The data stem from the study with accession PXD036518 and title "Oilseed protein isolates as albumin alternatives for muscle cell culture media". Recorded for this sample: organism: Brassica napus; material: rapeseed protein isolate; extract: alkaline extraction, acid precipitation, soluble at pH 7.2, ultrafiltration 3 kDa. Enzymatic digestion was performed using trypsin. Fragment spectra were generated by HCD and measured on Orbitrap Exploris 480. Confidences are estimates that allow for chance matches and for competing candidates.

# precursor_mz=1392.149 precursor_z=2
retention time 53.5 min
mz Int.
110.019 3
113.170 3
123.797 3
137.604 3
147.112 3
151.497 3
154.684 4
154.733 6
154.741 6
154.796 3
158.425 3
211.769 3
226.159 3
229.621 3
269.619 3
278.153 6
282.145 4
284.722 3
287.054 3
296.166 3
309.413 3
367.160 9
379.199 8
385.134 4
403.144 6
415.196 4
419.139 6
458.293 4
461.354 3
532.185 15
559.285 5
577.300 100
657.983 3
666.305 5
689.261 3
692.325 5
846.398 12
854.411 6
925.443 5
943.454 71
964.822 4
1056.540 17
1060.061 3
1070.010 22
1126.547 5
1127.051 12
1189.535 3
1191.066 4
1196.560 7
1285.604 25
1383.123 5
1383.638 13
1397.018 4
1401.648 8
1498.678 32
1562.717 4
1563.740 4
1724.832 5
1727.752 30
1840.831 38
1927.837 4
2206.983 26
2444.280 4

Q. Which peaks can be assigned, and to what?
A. 147.112: y1 +K, 278.153: y2 +M, 379.199: y3 +T, 577.300: y5 +PT, 692.325: y6 +D, 846.398: y8 +PG, 943.454: y9 +P, 1056.540: y10 +I, 1285.604: y13 +GGD, 1724.832: y17, 1070.010: y21 2+, 1126.547: y22 2+ +L, 1191.066: y23 2+ +E, 403.144: b4, 532.185: b5 +E, 1383.638: b13, 1498.678: b14 +D, 1727.752: b17 +GGD, 1840.831: b18 +I, 2206.983: b22, 559.285: y5-H2O, 925.443: y9-H2O, 385.134: b4-H2O, 1383.123: prec-H2O 2+, 367.160: internal PPGD, 415.196: internal PGPY, 419.139: internal SSDE, 1127.051: y22 2+ M+1

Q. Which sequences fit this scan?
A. [Acetyl]-ASSDELPGPYPARDGGDIPPGDPTTMK, confident, 99%

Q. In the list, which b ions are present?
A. b4, b5, b13, b14, b17, b18 and b22.

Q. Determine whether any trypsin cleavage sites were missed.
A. 1: after R13.